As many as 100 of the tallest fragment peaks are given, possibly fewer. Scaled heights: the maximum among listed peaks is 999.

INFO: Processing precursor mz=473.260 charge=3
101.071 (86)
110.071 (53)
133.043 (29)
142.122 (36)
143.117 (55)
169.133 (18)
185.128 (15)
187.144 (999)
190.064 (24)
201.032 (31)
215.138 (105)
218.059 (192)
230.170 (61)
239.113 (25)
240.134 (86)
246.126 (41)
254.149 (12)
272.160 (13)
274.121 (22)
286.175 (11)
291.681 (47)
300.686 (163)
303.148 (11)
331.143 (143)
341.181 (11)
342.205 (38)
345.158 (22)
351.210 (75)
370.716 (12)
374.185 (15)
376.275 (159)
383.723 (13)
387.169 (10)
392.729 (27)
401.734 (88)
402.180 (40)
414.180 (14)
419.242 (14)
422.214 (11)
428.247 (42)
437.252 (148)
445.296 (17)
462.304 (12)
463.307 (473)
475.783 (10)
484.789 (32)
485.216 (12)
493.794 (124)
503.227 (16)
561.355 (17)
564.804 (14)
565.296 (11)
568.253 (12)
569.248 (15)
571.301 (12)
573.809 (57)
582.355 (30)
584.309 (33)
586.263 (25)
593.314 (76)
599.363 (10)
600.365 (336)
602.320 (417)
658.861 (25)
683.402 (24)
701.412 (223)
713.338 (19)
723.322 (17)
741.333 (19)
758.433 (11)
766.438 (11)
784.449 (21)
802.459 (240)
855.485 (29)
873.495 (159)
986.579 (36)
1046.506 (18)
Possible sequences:
- TLGC[Carbamidomethyl]LATTHSK[TMT6plex], very high, 99%
Mods: carbamidomethylation on C4 and a TMT 6/10/11-plex tag on K11
Chemical formula: C57[13C]4H105N16[15N]O19S
Theoretical neutral mass: 1416.7598 Da
Share of listed intensity explained: 88%
Backbone bonds with an ion: 10 of 10
Source protein: 4-aminobutyrate aminotransferase, mitochondrial (ABAT, A0ABI7WPM3)
Position in protein: 221-231
Species: Felis catus
Neutral mass: 1416.758 Da
Order taken from the database: none
Peaks accounted for: 376.275 [y1], 463.307 [y2], 600.365 [y3], 300.686 [y3++], 701.412 [y4], 351.210 [y4++], 802.459 [y5], 401.734 [y5++], 873.495 [y6], 437.252 [y6++], 986.579 [y7], 493.794 [y7++], 573.809 [y8++], 602.320 [y9++], 658.861 [y10++], 215.138 [b2], 272.160 [b3], 445.296 [y2-H2O], 582.355 [y3-H2O], 291.681 [y3-H2O++], 683.402 [y4-H2O], 342.205 [y4-H2O++], 784.449 [y5-H2O], 392.729 [y5-H2O++], 855.485 [y6-H2O], 428.247 [y6-H2O++], 484.789 [y7-H2O++], 564.804 [y8-H2O++], 565.296 [y8-NH3++], 593.314 [y9-H2O++], 254.149 [b3-H2O], 414.180 [b4-H2O], 187.144 [a2], 185.128 [internal-LA], 190.064 [internal-GC[Carbamidomethyl]-CO], 218.059 [internal-GC[Carbamidomethyl]], 239.113 [internal-TH], 246.126 [internal-C[Carbamidomethyl]L-CO], 274.121 [internal-C[Carbamidomethyl]L], 286.175 [internal-LAT], 331.143 [internal-LGC[Carbamidomethyl]], 345.158 [internal-C[Carbamidomethyl]LA], 402.180 [internal-GC[Carbamidomethyl]LA], 110.071 [Imm-H], 133.043 [Imm-C(cam)], 230.170 [intact tag]

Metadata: Species of origin: Felis catus. Sample details: material: kidney cortex. The sample was digested using trypsin. Measured on Orbitrap Fusion Lumos.